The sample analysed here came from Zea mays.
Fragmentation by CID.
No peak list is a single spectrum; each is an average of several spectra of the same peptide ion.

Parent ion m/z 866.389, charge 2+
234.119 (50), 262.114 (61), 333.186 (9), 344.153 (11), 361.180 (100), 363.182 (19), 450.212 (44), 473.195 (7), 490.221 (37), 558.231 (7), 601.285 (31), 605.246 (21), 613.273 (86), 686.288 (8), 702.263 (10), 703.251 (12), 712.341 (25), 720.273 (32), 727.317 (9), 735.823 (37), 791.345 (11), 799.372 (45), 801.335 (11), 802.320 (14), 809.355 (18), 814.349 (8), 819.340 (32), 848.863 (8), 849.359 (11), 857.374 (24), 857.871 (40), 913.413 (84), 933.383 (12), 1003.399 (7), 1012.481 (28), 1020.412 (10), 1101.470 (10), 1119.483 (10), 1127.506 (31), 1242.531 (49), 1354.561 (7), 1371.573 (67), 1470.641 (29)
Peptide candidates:
#1 NFVEDDVNSVYSSEK	secure, 99%
PTMs: none; Formula: C74H110N18O30; Bonds covered: 12 of 14
Annotated peaks:
- y3, 363.182
- y4, 450.212
- y5, 613.273
- y6, 712.341
- y7, 799.372
- y8, 913.413
- y9, 1012.481
- y10, 1127.506
- y11, 1242.531
- y12, 1371.573
- y12^2, 686.288
- y13, 1470.641
- y13^2, 735.823
- y14^2, 809.355
- b2, 262.114
- b3, 361.180
- b4, 490.221
- b5, 605.246
- b6, 720.273
- b7, 819.340
- b8, 933.383
- b9, 1020.412
- b10, 1119.483
- y13-NH3^2, 727.317
- b3-NH3, 344.153
- b4-NH3, 473.195
- b6-H2O, 702.263
- b6-NH3, 703.251
- b7-H2O, 801.335
- b7-NH3, 802.320
- b10-H2O, 1101.470
- a2, 234.119
- a3, 333.186
- a7, 791.345
- precursor-H2O^2, 857.374
- precursor-NH3^2, 857.871